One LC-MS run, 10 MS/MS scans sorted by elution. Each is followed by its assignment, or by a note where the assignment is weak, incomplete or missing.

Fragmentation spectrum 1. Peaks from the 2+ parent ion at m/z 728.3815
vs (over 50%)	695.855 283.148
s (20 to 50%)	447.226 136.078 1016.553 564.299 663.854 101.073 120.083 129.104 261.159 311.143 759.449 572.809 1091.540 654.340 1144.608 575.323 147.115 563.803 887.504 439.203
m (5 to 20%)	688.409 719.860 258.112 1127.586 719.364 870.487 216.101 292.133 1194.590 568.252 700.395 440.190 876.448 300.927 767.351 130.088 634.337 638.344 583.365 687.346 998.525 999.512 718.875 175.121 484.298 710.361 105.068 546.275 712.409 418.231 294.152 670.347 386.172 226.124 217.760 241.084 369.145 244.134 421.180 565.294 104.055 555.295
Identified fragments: 101.073 imm. Q | 120.083 imm. F | 129.104 y1-H2O | 130.088 y1-NH3 | 136.078 imm. Y | 147.115 y1 | 244.134 y2-NH3 | 258.112 internal QE | 261.159 y2 | 283.148 a2 | 292.133 internal YQ | 311.143 b2 | 386.172 internal QEQ | 421.180 internal YQE | 439.203 b3 | 447.226 y4 | 563.803 y10-H2O++ | 564.299 y10-NH3++ | 568.252 b4 | 572.809 y10++ | 575.323 y5 | 654.340 y11++ | 688.409 y6 | 718.875 prec-H2O++ | 719.364 prec-NH3++ | 719.860 prec-NH3++ M+1 | 759.449 y7 | 767.351 b6 | 870.487 y8-NH3 | 887.504 y8 | 1016.553 y9 | 1127.586 y10-NH3 | 1144.608 y10 | 1194.590 b10
Proposed sequence: FYQEQALKGENK isolated at M+1 (prob. 0.99)
Molecular formula: C65H99N17O21
Source protein: Glycosyltransferase family 4 protein (RAK27_07430, A0AAW9JV64)
Neutral mass: 1454.748 Da (M+1 peak)

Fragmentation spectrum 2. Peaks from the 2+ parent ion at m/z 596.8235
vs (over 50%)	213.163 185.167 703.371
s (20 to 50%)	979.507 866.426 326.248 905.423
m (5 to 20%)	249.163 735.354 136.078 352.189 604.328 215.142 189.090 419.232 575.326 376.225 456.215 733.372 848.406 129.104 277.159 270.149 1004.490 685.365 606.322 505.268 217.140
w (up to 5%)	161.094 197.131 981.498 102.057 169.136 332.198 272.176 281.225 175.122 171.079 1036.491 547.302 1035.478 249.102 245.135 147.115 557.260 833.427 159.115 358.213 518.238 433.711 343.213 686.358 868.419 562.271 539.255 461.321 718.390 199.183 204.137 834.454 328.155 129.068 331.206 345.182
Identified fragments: 129.104 y1-H2O | 147.115 y1 | 185.167 a2 | 204.137 y2 | 213.163 b2 | 326.248 b3 | 332.198 y4 | 419.232 y5 | 575.326 y7 | 735.354 y8
Proposed sequence: VILMC[+57.0215]GVSGAGK isolated at M+1 (prob. 0.99)
Molecular formula: C50H90N14O15S2
Source protein: ATP-binding protein (BN424_mp0032, A0A1Z5AYJ1)
Neutral mass: 1191.632 Da (M+1 peak)

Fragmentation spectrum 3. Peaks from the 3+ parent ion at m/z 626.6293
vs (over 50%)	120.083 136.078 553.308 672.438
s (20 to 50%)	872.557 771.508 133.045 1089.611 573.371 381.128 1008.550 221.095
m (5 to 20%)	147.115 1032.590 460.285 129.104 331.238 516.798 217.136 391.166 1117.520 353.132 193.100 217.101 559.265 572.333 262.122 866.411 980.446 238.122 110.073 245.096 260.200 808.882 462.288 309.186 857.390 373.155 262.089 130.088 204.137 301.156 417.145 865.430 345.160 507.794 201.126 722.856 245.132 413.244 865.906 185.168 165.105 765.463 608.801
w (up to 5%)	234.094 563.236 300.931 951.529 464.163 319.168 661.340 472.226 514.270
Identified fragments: 110.073 imm. H | 120.083 imm. F | 129.104 y1-H2O | 130.088 y1-NH3 | 147.115 y1 | 204.137 y2 | 245.096 b2-NH3 | 262.122 b2 | 301.156 y3 | 417.145 b4-NH3 | 514.270 y5 | 559.265 y10++ | 608.801 y11++ | 661.340 y6 | 722.856 y13++ | 808.882 y15++ | 857.390 y16-NH3++ | 865.430 y8 | 865.906 y16++ | 866.411 y16++ M+1 | 1117.520 y10
Proposed sequence: FNGDVEVHDGFFNVN[-17.0265]GK (prob. 0.55) or FNGDVEVHDGFFN[-17.0265]VNGK (prob. 0.20) or something else (prob. 0.25)
Neutral mass: 1876.866 Da

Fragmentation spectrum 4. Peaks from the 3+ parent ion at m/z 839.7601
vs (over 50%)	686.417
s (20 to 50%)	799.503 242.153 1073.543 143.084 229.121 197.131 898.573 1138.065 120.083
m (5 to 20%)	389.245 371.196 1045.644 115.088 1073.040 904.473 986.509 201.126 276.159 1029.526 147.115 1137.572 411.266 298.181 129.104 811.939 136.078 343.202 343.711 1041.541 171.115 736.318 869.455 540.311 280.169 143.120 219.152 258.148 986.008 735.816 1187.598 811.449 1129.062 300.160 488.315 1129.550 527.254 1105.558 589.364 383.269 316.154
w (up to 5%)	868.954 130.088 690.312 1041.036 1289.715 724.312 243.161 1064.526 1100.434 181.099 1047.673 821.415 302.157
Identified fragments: 115.088 a2 | 120.083 imm. F | 129.104 y1-H2O | 130.088 y1-NH3 | 136.078 imm. Y | 143.084 b2 | 143.120 internal AV-CO | 147.115 y1 | 171.115 internal AV | 201.126 internal TV | 229.121 internal VE | 242.153 b3 | 258.148 y2-H2O | 276.159 y2 | 280.169 internal PTV-H2O | 298.181 internal PTV | 300.160 internal AVE | 316.154 internal VES | 343.202 a4 | 343.711 y6++ | 371.196 b4 | 389.245 y3 | 411.266 internal VLPT | 488.315 y4 | 527.254 b6-H2O | 540.311 internal PTVIE | 589.364 y5 | 686.417 y6 | 690.312 b7-H2O | 735.816 b14++ | 736.318 b14++ M+1 | 799.503 y7 | 868.954 y15++ | 869.455 y15++ M+1 | 898.573 y8 | 904.473 y16++ | 986.008 y17++ | 986.509 y17++ M+1 | 1029.526 y18++ | 1041.036 y19-CH4SO++ | 1041.541 y19-CH4SO++ M+1 | 1045.644 y9 | 1064.526 y19-NH3++ | 1073.040 y19++ | 1073.543 y19++ M+1 | 1105.558 y20-CH4SO++ | 1137.572 y20++ | 1138.065 y20++ M+1 | 1289.715 y11
Proposed sequence: AAVESSYADGKM[+15.9949]DEFVLPTVIEK isolated at M+2 (prob. 0.99)
Molecular formula: C111H175N25O39S
Source protein: 2,3-bisphosphoglycerate-independent phosphoglycerate mutase (gpmI, A0AAW9K1F3)
Neutral mass: 2516.258 Da (M+2 peak)

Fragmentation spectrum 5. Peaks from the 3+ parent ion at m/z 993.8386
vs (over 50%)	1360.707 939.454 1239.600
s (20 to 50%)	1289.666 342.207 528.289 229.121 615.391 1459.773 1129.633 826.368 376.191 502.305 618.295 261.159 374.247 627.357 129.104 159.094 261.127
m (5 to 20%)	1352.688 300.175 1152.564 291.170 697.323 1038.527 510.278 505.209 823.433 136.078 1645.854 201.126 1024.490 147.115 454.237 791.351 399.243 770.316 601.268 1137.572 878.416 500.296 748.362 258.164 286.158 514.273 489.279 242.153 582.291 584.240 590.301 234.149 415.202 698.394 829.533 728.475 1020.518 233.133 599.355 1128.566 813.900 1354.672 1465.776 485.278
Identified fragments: 129.104 y1-H2O | 136.078 imm. Y | 147.115 y1 | 234.149 y2 | 291.170 y3 | 342.207 internal VLE | 454.237 y4 | 582.291 y5 | 697.323 y6 | 748.362 b13-H2O++ | 813.900 b14++ | 826.368 y7 | 939.454 y8 | 1020.518 b18++ | 1024.490 b9 | 1038.527 y9 | 1137.572 b10 | 1152.564 y10 | 1239.600 y11 | 1352.688 y12 | 1465.776 y13
Proposed sequence: MKDQYGTTVLQTM[+15.9949]LLSNVLEDQYGSK isolated at M+1 (prob. 0.99)
Molecular formula: C128H208N32O45S2
Source protein: Foldase protein PrsA (prsA, A0AAW9K2S6)
Neutral mass: 2978.494 Da (M+1 peak)

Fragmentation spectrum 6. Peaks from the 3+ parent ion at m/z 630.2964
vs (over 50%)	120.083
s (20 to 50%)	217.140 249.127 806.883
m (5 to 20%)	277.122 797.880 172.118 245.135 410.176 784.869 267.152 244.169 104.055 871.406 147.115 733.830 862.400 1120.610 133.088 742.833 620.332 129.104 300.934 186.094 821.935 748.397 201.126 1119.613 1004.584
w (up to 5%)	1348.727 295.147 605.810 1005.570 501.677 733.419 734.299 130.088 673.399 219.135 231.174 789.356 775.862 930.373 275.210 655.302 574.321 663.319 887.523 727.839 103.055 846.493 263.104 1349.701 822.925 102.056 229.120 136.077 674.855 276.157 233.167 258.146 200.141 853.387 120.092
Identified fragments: 102.056 imm. E | 120.083 imm. F | 129.104 y1-H2O | 130.088 y1-NH3 | 147.115 y1 | 201.126 internal VE-CO | 229.120 internal VE | 249.127 a2 | 258.146 y2-H2O | 276.157 y2 | 277.122 b2 | 574.321 y5 | 605.810 y11++ | 663.319 y12++ | 673.399 y6 | 727.839 y13++ | 797.880 y15-H2O++ | 806.883 y15++ | 862.400 y16-H2O++ | 871.406 y16++ | 887.523 y8
Proposed sequence: FEGTEDAVDTIVQAVEK with a calcium ion in place of two protons (+37.947 Da) (unlocalised) (prob. 0.90)
Source protein: Enolase (eno, A0AAW9JYH5)
Neutral mass: 1887.867 Da

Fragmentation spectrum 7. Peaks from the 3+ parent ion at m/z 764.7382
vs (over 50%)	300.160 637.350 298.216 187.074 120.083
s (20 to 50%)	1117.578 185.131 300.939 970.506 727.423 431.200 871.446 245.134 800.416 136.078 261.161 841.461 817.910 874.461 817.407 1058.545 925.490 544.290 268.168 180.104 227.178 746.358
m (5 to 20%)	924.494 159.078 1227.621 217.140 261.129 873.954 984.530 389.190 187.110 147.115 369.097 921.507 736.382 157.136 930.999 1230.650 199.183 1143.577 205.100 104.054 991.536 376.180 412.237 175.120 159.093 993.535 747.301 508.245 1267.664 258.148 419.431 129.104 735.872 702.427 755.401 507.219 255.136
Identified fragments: 104.054 imm. M | 129.104 y1-H2O | 136.078 imm. Y | 147.115 y1 | 159.078 a2 | 187.074 b2 | 258.148 y2-NH3 | 300.160 b3 | 389.190 internal YPQ | 412.237 y3 | 431.200 b4 | 544.290 b5 | 637.350 y5 | 735.872 y13++ | 800.416 y6 | 817.407 y14++ | 817.910 y14++ M+1 | 871.446 y7 | 873.954 y15++ | 874.461 y15++ M+1 | 921.507 y16-H2O++ | 984.530 y8 | 1227.621 y10
Proposed sequence: DALMLLYGSVDQLAYPQHQK isolated at M+2 (prob. 0.99)
Molecular formula: C103H160N26O31S
Source protein: DNA polymerase III subunit delta (holB, A0AAW9K3R7)
Neutral mass: 2291.193 Da (M+2 peak)

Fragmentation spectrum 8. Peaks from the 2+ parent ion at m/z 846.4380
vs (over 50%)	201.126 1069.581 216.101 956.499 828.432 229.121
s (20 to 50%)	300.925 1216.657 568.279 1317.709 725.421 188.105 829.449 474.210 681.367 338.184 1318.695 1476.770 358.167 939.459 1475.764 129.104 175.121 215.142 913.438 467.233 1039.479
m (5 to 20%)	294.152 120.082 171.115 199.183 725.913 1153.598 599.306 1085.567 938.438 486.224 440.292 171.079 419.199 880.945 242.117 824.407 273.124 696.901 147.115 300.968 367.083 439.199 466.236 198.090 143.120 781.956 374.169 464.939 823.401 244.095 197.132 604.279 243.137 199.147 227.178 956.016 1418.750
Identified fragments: 120.082 imm. F | 175.121 y1 | 188.105 a2 | 197.132 internal LT-H2O | 198.090 b2-H2O | 215.142 internal LT | 216.101 b2 | 273.124 b3 | 338.184 y2 | 374.169 b4 | 467.233 y3 | 568.279 y4 | 604.279 b6-H2O | 681.367 y5 | 828.432 y6 | 939.459 y7-NH3 | 956.499 y7 | 1069.581 y8 | 1216.657 y9 | 1317.709 y10 | 1418.750 y11 | 1475.764 y12 | 1476.770 y12 M+1
Proposed sequence: NTGTTFIQFLTEYR isolated at M+1 (prob. 0.99)
Molecular formula: C77H115N19O24
Source protein: AraC family transcriptional regulator (RAK27_01735, A0AAW9JV71)
Neutral mass: 1690.861 Da (M+1 peak)

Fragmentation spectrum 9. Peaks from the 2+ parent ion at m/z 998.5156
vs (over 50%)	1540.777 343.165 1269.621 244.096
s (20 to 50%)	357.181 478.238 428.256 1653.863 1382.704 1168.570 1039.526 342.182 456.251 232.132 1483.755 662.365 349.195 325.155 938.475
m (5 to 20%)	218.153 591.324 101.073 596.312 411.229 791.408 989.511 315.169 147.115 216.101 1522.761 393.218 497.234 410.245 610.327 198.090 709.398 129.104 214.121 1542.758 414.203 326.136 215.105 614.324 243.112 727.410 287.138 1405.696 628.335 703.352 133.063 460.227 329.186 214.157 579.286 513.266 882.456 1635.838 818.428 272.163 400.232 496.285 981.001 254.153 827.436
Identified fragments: 101.073 imm. Q | 129.104 y1-H2O | 147.115 y1 | 215.105 b2 | 216.101 internal N[+0.9840]Q-CO | 218.153 y2 | 244.096 internal N[+0.9840]Q | 254.153 internal IGT-H2O | 272.163 internal IGT | 315.169 a3 | 325.155 b3-H2O | 326.136 b3-NH3 | 343.165 b3 | 349.195 y3 | 357.181 internal N[+0.9840]QI | 414.203 internal N[+0.9840]QIG | 428.256 a4 | 456.251 b4 | 460.227 y4-H2O | 478.238 y4 | 591.324 y5 | 596.312 b6-H2O | 614.324 b6 | 662.365 y6 | 709.398 b7-H2O | 727.410 b7 | 791.408 y7 | 818.428 y15-H2O++ | 827.436 y15++ | 882.456 y16-H2O++ | 938.475 y8 | 989.511 prec-H2O++ | 1039.526 y9 | 1168.570 y10 | 1269.621 y11 | 1382.704 y12 | 1405.696 b13 | 1483.755 y13 | 1522.761 y14-H2O | 1540.777 y14 | 1635.838 y15-H2O | 1653.863 y15
Proposed sequence: VN[+0.9840]QIGTLTETFEAIEMAK (prob. 0.95)
Molecular formula: C87H142N20O31S
Neutral mass: 1995.017 Da

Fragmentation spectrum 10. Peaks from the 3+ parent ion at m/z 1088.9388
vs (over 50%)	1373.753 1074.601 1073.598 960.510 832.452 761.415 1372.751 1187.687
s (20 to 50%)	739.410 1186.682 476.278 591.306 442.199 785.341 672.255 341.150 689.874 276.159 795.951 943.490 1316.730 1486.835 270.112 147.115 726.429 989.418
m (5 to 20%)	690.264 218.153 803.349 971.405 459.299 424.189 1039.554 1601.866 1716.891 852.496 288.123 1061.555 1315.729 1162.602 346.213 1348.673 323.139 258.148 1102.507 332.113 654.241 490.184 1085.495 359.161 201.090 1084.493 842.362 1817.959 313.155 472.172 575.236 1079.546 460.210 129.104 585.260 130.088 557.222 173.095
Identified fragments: 129.104 y1-H2O | 130.088 y1-NH3 | 147.115 y1 | 218.153 y2 | 270.112 internal DAT-H2O | 288.123 internal DAT | 346.213 y3 | 459.299 y4 | 689.874 b12++ | 726.429 b6 | 739.410 b13++ | 795.951 b14++ | 852.496 b15++ | 960.510 y9 | 1039.554 b9 | 1061.555 y10 | 1162.602 y11 | 1348.673 y13
Proposed sequence: VIDRELPDTPLEVLLVLDATTGQNAMLQAK isolated at M+1 (prob. 0.90)
Molecular formula: C143H243N37O47S
Source protein: Signal recognition particle receptor FtsY (ftsY, A0AAW9JYK7)
Neutral mass: 3263.795 Da (M+1 peak)

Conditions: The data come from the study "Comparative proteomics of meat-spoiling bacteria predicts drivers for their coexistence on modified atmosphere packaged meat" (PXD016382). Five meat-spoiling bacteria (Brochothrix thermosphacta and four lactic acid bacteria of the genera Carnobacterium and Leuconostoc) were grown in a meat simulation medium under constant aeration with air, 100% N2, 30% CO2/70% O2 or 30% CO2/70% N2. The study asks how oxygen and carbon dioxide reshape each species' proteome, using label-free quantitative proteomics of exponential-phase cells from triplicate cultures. The sample: material: bacterial cells; medium: meat simulation medium; time: exponential growth phase. Digestion enzyme: trypsin. Fragmentation was carried out by HCD, with Q Exactive HF-X as the instrument.